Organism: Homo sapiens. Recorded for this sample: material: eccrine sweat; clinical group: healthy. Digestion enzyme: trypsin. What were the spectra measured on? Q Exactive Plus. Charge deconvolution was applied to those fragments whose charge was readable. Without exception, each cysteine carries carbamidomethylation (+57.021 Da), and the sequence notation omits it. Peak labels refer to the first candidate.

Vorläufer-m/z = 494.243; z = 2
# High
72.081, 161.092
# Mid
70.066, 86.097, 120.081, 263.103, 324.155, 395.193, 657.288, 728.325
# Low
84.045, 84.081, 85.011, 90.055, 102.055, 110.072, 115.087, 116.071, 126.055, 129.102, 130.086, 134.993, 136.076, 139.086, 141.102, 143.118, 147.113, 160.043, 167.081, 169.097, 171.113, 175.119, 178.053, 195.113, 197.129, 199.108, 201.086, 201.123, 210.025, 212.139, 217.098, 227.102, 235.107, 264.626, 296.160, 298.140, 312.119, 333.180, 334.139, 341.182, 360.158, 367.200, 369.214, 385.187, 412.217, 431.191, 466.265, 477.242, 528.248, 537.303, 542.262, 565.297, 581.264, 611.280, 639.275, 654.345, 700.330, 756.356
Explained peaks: 90.055: y1, 161.092: y2, 654.345: y7, 263.103: b2, 334.139: b3, 431.191: b4, 528.248: b5, 657.288: b6, 728.325: b7, 639.275: b6-H2O, 235.107: a2, 700.330: a7, 141.102: AP-CO internal, 143.118: AV-CO internal, 169.097: AP internal, 171.113: AV internal, 195.113: PP internal, 199.108: PE-CO internal, 201.086: EA internal, 227.102: PE internal, 298.140: PEA internal, 324.155: PPE internal, 395.193: APPE internal, 565.297: PPEAVA internal, 70.066: imm P, 72.081: imm V, 84.045: imm E-H2O, 102.055: imm E, 120.081: imm F
Candidates: {"FDAPPEAVAA": 0.99}
Elemental formula: C45H66N10O15; Calculated monoisotopic mass: 986.4709 Da; Backbone bonds with an ion: 8 of 9; From protein: Secretoglobin family 1D member 2 (SCGB1D2, O95969); Protein positions: 49-58; Protein's organism: Homo sapiens; Order not fixed by the main ion series: F1-D2